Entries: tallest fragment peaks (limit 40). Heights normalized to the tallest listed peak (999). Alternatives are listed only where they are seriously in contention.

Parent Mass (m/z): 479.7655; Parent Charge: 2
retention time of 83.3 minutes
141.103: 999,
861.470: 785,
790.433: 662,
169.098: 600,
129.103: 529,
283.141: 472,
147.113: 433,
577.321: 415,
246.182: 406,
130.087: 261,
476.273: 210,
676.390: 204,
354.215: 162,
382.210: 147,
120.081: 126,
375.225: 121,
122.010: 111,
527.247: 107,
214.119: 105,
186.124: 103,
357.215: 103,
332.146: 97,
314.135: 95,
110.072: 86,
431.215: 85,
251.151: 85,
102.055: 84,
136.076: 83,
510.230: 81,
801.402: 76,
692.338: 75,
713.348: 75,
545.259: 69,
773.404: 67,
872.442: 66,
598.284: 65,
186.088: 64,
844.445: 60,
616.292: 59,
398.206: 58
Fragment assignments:
mz,ion
147.11,y1
246.18,y2
375.23,y3
476.27,y4
577.32,y5
676.39,y6
790.43,y7
861.47,y8
169.10,b2
283.14,b3
382.21,b4
713.35,b7
129.10,y1-H2O
130.09,y1-NH3
357.22,y3-H2O
773.40,y7-NH3
844.45,y8-NH3
141.10,a2
354.22,a4
186.09,int AN
186.12,int NV-CO
214.12,int NV
314.14,int TTE-H2O
332.15,int TTE
431.22,int VTTE
102.06,Imm-E
Matches:
- PANVTTEVK (99%)
Modifications: none | Theoretical neutral mass: 957.5131 Da | Precursor mass error: +3.5 ppm | Backbone bonds with an ion: 8 of 8 | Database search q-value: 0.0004 | Source protein: Elongation factor 1-alpha (eef1a, Q92005) | Taxon: Danio rerio | Precursor neutral mass: 957.516 Da | Cleavage: one end was not made by the enzyme | Residues whose order the peaks leave open: none

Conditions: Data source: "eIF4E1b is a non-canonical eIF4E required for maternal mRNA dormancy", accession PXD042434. This sample is of Danio rerio origin. Proteolysis was carried out with trypsin. MS2 fragmentation method: HCD.